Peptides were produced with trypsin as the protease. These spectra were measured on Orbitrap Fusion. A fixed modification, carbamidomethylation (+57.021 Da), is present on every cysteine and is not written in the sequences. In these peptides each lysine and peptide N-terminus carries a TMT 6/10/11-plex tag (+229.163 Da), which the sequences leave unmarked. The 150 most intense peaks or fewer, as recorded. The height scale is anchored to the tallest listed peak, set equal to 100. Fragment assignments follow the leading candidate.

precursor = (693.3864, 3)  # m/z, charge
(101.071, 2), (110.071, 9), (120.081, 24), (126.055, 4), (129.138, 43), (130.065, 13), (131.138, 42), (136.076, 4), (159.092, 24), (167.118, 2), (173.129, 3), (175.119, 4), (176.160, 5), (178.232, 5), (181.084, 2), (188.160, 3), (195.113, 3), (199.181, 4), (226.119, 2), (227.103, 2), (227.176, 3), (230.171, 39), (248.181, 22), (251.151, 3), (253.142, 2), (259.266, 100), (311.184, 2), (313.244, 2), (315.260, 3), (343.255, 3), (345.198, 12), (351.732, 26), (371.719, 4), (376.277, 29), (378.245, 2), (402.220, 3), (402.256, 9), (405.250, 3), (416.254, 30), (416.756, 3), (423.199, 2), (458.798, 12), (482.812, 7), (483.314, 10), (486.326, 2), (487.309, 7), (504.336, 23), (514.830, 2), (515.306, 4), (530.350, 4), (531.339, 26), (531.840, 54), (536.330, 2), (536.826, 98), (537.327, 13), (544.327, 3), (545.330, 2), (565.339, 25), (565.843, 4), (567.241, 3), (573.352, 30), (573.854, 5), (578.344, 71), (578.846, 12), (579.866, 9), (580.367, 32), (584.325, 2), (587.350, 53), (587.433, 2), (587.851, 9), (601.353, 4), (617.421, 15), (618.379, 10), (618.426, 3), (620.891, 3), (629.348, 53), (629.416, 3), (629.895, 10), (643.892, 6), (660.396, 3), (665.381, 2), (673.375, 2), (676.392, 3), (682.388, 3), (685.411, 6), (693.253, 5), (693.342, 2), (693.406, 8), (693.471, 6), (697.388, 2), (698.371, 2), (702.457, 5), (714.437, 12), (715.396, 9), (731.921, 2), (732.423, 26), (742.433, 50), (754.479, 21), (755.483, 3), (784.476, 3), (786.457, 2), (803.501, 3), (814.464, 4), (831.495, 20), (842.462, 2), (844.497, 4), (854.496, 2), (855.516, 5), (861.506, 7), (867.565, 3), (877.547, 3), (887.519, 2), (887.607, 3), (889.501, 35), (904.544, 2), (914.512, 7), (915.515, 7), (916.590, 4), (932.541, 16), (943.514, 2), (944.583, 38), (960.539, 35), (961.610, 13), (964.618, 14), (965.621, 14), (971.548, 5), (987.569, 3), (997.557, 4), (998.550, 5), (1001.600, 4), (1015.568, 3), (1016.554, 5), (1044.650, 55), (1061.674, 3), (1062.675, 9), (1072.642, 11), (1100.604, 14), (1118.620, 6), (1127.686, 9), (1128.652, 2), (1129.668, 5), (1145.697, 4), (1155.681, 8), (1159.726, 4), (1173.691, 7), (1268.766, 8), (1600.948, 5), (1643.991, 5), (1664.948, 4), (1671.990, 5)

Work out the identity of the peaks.
mz,ion
101.071,imm. Q
120.081,imm. F
129.138,reporter ion
131.138,reporter ion
159.092,imm. W
230.171,intact tag
345.198,b1
376.277,y1
402.220,b2
416.254,y5 2+
416.756,y5 2+ isotope
486.326,y2-H2O
487.309,a3
504.336,y2
515.306,b3
601.353,y3-NH3
618.379,y3
629.348,b4
714.437,a5
715.396,y4-NH3
732.423,y4
742.433,b5
814.464,y5-NH3
831.495,y5
861.506,a6
889.501,b6
932.541,y6
943.514,b7-NH3
960.539,b7
1100.604,y7-H2O
1118.620,y7

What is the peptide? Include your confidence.
N(deam)GLNIFAWTVNNQK
P(correct): 99%

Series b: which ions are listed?
b1, b2, b3, b4, b5, b6 and b7.

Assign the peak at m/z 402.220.
Identity of m/z 402.220: b2 - the first 2 residues (NG), charge 1+.